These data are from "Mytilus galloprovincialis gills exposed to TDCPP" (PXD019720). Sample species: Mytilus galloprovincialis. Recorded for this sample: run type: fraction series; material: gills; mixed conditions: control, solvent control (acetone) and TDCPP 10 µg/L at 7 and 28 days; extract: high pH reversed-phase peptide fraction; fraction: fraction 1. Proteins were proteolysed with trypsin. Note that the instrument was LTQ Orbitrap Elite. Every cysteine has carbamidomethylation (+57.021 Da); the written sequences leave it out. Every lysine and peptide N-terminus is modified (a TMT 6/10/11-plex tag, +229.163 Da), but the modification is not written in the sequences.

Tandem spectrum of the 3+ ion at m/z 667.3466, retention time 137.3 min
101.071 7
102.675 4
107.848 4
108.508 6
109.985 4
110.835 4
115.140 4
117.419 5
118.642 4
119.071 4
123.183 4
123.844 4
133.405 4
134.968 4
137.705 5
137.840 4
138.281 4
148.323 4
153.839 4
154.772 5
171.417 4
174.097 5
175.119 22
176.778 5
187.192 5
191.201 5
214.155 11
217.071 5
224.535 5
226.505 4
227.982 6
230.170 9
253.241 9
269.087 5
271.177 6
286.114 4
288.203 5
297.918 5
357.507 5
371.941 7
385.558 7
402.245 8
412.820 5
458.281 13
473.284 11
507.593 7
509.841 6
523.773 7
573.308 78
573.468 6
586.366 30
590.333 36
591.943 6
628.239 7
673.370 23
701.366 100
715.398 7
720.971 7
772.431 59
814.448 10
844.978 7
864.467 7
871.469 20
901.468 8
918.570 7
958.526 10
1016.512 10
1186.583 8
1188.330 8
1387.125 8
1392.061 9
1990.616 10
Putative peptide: LN[+0.9840]DQLGNNEGELANLR
Est. probability: 0.98
Molecular formula: C80[13C]4H139N24[15N]O31
Source protein: Uncharacterized protein (MGAL_10B077567, A0A8B6HIW0)
Position in protein: 187-202
Order taken from the database: L1-N2, G10-E11
Peak annotations: y1 (175.119); y2 (288.203); y3 (402.245); y4 (473.284); y5 (586.366); y7 (772.431); y8 (901.468); y11 (1186.583); b2 (458.281); b3 (573.308); b4 (701.366); b5 (814.448); b6 (871.469); y2-NH3 (271.177); a4 (673.370); internal-GNN (286.114); imm. Q (101.071); tag ion (230.170)